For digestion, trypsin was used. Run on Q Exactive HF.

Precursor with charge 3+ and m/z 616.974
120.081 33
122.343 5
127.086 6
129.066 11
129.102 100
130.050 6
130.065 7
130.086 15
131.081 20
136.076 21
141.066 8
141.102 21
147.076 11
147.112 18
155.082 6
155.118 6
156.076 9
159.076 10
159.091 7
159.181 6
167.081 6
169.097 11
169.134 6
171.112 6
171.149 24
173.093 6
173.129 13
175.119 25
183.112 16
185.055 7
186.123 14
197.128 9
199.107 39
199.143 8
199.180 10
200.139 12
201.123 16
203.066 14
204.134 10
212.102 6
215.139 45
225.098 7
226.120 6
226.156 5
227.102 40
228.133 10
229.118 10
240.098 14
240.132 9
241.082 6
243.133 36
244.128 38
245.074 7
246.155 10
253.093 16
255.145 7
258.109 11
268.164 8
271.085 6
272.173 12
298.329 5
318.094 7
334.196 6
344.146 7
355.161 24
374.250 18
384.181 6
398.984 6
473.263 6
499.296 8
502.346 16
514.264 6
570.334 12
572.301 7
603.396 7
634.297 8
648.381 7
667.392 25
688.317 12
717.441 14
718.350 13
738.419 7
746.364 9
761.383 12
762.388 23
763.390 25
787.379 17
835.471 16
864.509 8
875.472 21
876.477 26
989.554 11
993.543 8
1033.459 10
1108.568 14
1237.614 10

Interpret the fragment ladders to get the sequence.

For the precursor at m/z 616.974 in charge state 3+, the neutral mass is 1847.900 Da.

y ions in order from the C-terminus, measured from water plus a proton (19.018):
y1 175.119: +156.101 = R
y2 246.155: +71.036 = A
y3 374.250: +128.095 = K
y4 502.346: +128.096 = K
y5 603.396: +101.050 = T
y6 717.441: +114.045 = N
y7 864.509: +147.068 = F
y8 993.543: +129.034 = E
y9 1108.568: +115.025 = D
y10 1237.614: +129.046 = E
Difference between MH+ and the last y ion: 611.29 = an unread stretch

Together the steps give <611.29>EDEFNTKKAR, with each open stretch written as its mass.

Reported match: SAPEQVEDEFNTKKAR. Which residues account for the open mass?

611.29: SAPEQV, 611.291 by calculation
The peptide's calculated mass is 1847.901 Da.

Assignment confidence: 0.99
Explained peaks:
* 175.119 = y1 +R
* 246.155 = y2 +A
* 374.250 = y3 +K
* 502.346 = y4 +K
* 603.396 = y5 +T
* 717.441 = y6 +N
* 864.509 = y7 +F
* 993.543 = y8 +E
* 1108.568 = y9 +D
* 1237.614 = y10 +E
* 159.076 = b2 +SA
* 141.066 = b2-H2O
* 131.081 = a2
* 228.133 = a3
* 120.081 = imm F